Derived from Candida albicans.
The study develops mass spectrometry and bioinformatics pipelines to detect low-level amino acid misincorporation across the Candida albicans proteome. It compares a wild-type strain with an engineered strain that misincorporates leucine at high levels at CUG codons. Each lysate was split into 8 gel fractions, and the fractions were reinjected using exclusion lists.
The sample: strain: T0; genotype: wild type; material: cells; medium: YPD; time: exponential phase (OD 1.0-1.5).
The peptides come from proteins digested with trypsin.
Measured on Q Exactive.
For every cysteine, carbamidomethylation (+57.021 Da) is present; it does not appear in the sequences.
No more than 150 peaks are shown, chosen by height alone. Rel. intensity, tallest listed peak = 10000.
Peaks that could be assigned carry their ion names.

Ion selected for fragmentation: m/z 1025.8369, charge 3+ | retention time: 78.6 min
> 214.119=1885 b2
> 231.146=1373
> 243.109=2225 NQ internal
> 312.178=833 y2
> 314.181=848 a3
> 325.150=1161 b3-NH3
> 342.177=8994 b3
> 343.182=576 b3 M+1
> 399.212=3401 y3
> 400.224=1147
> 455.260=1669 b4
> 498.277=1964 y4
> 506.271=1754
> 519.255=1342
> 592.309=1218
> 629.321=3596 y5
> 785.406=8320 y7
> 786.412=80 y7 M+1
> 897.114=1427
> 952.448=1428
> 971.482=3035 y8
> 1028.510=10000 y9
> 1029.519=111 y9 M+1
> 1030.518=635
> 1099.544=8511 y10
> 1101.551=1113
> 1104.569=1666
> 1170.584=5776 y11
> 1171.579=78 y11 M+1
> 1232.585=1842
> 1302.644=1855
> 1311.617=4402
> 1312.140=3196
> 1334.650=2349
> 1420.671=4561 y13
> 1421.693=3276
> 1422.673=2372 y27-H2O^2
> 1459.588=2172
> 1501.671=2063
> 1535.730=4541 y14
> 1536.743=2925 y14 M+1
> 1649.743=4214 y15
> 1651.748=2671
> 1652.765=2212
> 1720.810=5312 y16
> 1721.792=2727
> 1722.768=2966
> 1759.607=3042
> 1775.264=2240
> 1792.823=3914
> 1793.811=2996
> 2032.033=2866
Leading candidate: VNQIGTLTESIQAANDSYAAGWGVMVSHR (prob. 0.99)
Modified residues: none; Calculated monoisotopic mass: 3074.4880 Da; Precursor error: +0.3 ppm; Matched intensity: 59%; Bond coverage: 16 of 28; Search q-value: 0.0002; Taxon: Candida albicans; Residues the ladder does not order: V1-N2, G5-A13, S17-Y18, G23-V24, H28-R29